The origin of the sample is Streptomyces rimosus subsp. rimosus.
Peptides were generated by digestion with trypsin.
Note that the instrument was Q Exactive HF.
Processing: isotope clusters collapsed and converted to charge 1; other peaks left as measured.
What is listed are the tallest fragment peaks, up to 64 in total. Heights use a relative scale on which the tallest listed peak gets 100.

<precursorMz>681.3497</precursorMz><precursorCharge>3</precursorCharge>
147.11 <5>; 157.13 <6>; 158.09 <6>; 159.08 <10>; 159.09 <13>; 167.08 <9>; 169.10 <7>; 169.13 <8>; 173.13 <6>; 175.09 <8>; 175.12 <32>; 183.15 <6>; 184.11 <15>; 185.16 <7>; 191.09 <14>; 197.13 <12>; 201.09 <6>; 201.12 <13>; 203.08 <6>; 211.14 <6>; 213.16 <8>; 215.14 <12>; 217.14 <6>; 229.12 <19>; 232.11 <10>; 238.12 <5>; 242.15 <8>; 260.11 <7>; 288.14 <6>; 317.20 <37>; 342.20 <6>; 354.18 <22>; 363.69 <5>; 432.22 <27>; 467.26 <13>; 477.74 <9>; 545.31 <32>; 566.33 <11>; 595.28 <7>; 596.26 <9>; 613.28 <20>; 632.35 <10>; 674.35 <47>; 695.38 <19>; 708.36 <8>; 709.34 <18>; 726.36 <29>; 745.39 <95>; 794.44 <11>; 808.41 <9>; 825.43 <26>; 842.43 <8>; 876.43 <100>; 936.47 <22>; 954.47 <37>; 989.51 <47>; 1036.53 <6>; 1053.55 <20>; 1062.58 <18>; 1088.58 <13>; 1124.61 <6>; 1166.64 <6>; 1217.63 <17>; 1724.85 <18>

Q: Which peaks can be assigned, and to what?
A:
175.12  y1 +R
317.20  y3 +AA
432.22  y4 +D
545.31  y5 +L
674.35  y6 +E
745.39  y7 +A
876.43  y8 +M
989.51  y9 +L
1088.58  y10 +V
1217.63  y11 +E
260.11  b2 +QM
613.28  b6
726.36  b7 +L
825.43  b8 +V
954.47  b9 +E
1053.55  b10 +V
1166.64  b11 +L
158.09  y1-NH3
709.34  b7-NH3
808.41  b8-NH3
936.47  b9-H2O
232.11  a2
169.10  int PA
175.09  int MA-CO
185.16  int LV-CO
201.09  int AE
201.12  int VE-CO
203.08  int MA
213.16  int LV
229.12  int VE
242.15  int QL
342.20  int LVE
354.18  int PAGQ
467.26  int PAGQL
566.33  int PAGQLV

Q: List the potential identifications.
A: QMPAGQLVEVLMAELDAAR
Reliability: high, 99%
Other possibilities: none

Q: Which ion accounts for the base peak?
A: You are looking at y8 at m/z 876.43, which corresponds to the last 8 residues (MAELDAAR), charge 1+.

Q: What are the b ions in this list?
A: b2, b6, b7, b8, b9, b10 and b11.